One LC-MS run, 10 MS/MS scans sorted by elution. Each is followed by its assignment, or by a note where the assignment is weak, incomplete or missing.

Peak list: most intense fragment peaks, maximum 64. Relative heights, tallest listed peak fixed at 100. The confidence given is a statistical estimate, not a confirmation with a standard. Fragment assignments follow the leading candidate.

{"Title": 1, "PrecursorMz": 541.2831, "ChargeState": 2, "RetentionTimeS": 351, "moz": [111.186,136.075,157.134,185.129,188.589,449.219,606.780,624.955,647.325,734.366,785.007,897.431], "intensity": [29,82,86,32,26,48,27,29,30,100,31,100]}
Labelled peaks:
- y7, 734.366
- y8, 897.431
- a2, 157.134
- Imm-Y, 136.075
- y8^2, 449.219
- b2, 185.129
Leading candidate: ALYSEDAGKK
Conf.: good
Share of listed intensity explained: 72%
Stretches of unproven order: A1-L2, S4-K10

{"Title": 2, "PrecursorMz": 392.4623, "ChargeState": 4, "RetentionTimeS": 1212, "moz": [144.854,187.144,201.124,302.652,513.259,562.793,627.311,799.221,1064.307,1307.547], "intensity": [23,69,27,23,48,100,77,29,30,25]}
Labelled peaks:
- y9^2, 562.793
- y10^2, 627.311
- a2, 187.144
- y8^2, 513.259
Leading candidate: TIVEVAHEEVERR
Conf.: good
Share of listed intensity explained: 65%
Stretches of unproven order: T1-V3, A6-R13

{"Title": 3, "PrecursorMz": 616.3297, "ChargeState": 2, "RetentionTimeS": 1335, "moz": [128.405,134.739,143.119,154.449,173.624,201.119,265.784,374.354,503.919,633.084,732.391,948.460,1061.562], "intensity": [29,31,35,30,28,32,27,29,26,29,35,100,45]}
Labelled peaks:
- y8, 948.460
- y9, 1061.562
- y6, 732.391
- a2, 143.119
Leading candidate: GIISEEEVISR
Conf.: good
Share of listed intensity explained: 45%
Stretches of unproven order: G1-I2, S4-E5, E6-R11

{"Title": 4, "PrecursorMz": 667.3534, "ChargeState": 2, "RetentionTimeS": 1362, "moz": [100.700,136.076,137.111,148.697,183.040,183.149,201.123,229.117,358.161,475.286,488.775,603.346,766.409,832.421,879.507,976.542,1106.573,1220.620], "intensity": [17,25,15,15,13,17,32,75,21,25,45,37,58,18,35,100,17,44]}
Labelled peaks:
- y8, 976.542
- b2, 229.117
- y6, 766.409
- y8^2, 488.775
- y10, 1220.620
- y5, 603.346
- y7, 879.507
- a2, 201.123
- Imm-Y, 136.076
- y4, 475.286
- b3, 358.161
Leading candidate: IDEPLYQSLQK
Conf.: firm
Share of listed intensity explained: 81%
Stretches of unproven order: S8-K11

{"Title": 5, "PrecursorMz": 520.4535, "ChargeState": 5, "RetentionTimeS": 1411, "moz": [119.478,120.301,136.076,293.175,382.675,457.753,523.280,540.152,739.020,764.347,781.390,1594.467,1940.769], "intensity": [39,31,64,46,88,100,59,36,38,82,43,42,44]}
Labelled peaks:
- y8^2, 457.753
- Imm-Y, 136.076
- y9^2, 523.280
- y5^2, 293.175
- b7, 781.390
Leading candidate: KGYMTTVHAYTGDQMTLDGPQRK
Conf.: tentative

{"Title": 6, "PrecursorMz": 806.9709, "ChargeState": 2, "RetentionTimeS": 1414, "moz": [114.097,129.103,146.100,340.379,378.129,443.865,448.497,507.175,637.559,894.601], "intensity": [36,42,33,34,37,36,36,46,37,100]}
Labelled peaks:
- y8, 894.601
- b4, 507.175
- y1-18, 129.103
- b3, 378.129
Leading candidate: FDDEIVPVPVKVKK
Conf.: tentative

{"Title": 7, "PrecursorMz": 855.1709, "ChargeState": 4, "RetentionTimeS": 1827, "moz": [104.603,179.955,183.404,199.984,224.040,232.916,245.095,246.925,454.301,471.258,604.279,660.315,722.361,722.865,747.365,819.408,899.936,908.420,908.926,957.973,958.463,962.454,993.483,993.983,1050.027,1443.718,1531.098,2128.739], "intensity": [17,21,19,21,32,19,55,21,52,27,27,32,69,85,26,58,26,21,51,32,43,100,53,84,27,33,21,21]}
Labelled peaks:
- b9, 962.454
- y14^2 13C, 722.865
- y19^2 13C, 993.983
- y14^2, 722.361
- y23^3, 819.408
- y19^2, 993.483
- y14, 1443.718
- y18^2, 957.973
- b12^2, 660.315
- PM[Oxidation]LI internal, 471.258
- y20^2, 1050.027
- y17^2, 908.420
Leading candidate: SQFEKGEGVPM[Oxidation]LIAVEQDPSGNTHDIGLAYAK
Conf.: tentative

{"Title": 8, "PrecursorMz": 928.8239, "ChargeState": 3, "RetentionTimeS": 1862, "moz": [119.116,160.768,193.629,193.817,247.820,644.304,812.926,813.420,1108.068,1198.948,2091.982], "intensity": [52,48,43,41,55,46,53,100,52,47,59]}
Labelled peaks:
- y6, 813.420
- y13^2, 812.926
- y18^2, 1108.068
Leading candidate: SIALGKEQYGIPQKEETVYTNFIR
Conf.: tentative

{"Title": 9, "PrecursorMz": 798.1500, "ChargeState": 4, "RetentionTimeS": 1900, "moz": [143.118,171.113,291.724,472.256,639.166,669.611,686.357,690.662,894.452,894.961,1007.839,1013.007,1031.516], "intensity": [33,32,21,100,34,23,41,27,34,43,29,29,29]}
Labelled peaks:
- y4, 472.256
- y17^2 13C, 894.961
- y13^2, 686.357
- y17^2, 894.452
- a2, 143.118
- b2, 171.113
Leading candidate: VAAGAAEIDKCPYITDEAKAQLSEATAPPMK
Conf.: tentative

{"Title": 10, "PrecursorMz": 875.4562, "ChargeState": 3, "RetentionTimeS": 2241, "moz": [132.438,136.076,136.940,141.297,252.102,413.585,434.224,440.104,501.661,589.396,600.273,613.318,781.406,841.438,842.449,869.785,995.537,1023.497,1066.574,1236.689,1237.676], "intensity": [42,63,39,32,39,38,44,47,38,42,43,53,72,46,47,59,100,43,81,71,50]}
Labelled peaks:
- y9, 995.537
- y10, 1066.574
- y7, 781.406
- y12, 1236.689
- Imm-Y, 136.076
- precursor-17^3, 869.785
- y4, 434.224
- b6, 600.273
Leading candidate: GRDAEAKLPDTAYGLATIYAITGEK
Conf.: good
Share of listed intensity explained: 49%
Stretches of unproven order: G1-A6, K7-Y13, G14-L15, T17-I18, Y19-I21, T22-K25

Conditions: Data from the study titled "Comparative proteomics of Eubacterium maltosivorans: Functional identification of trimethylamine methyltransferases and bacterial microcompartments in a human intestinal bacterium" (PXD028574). Sample species: Eubacterium maltosivorans. Cell pellets were sonicated, reduced (DTT), denatured (urea), alkylated (acrylamide), cleaned up by PAC on speedbeads, trypsin-digested overnight; peptides analysed by nanoLC-MS/MS on an Orbitrap Exploris 480. Sample conditions: material: cells; medium: basal medium with 2.5 g/L peptone and 2.5 g/L yeast extract; treatment: betaine; dose: 20 mM; time: late exponential phase. Peptides were produced with trypsin as the protease. Spectra were recorded on Orbitrap Exploris 480 using HCD fragmentation.